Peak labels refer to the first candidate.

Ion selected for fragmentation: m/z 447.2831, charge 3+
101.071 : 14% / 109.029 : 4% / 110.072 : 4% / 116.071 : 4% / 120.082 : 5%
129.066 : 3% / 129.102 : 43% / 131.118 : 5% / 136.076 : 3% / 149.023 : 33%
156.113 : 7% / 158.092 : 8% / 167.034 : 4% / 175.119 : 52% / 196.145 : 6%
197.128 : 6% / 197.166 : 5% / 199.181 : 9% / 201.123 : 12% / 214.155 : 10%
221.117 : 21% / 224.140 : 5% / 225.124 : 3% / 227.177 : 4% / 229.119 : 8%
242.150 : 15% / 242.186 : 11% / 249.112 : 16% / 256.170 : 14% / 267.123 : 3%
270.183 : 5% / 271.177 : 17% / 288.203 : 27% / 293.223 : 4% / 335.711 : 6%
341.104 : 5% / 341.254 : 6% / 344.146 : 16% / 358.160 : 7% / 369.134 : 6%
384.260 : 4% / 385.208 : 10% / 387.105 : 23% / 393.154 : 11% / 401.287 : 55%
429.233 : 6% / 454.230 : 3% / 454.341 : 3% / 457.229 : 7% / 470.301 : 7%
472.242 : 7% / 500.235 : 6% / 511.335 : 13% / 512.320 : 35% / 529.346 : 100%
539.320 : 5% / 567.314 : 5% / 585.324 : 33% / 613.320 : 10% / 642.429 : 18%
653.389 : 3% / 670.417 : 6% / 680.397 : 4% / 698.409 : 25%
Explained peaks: 529.346 [y(4)] | 401.287 [y(3)] | 175.119 [y(1)] | 512.320 [y(4)-NH3] | 585.324 [b(5)] | 288.203 [y(2)] | 698.409 [b(6)] | 642.429 [y(5)] | 271.177 [y(2)-NH3] | 344.146 [internal VED] | 242.150 [internal LQ] | 101.071 [imm. Q] | 511.335 [y(4)-H2O] | 201.123 [internal VE-CO] | 242.186 [b(2)] | 214.155 [internal LQ-CO] | 199.181 [internal IL-CO] | 229.119 [internal VE] | 158.092 [y(1)-NH3] | 470.301 [b(4)] | 358.160 [internal EDI] | 472.242 [internal KVED] | 457.229 [internal VEDI] | 341.254 [b(3)] | 670.417 [parent 2+] | 567.314 [b(5)-H2O] | 680.397 [b(6)-H2O] | 384.260 [y(3)-NH3] | 227.177 [internal IL]
Plausible peptides: {"IKVEDILQIIR": "confident"}
Calculated mass: 1338.8235 Da; Mass error: +3.0 ppm; Backbone bonds with an ion: 9 of 10; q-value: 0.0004; Organism: Drosophila melanogaster; Observed mass: 1338.827 Da; Order taken from the database: I1-K2

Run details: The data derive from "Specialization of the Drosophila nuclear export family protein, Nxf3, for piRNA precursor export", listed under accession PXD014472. Species of origin: Drosophila melanogaster. The sample: strain: w1118; material: ovary; genotype: wild type (control); time: 3-5 days old; treatment: Nxf3 immunoprecipitation; extract: anti-Nxf3 immunoprecipitate, on-bead trypsin digest. Digestion enzyme: trypsin. Instrument used: Q Exactive HF. Fragmentation used: HCD.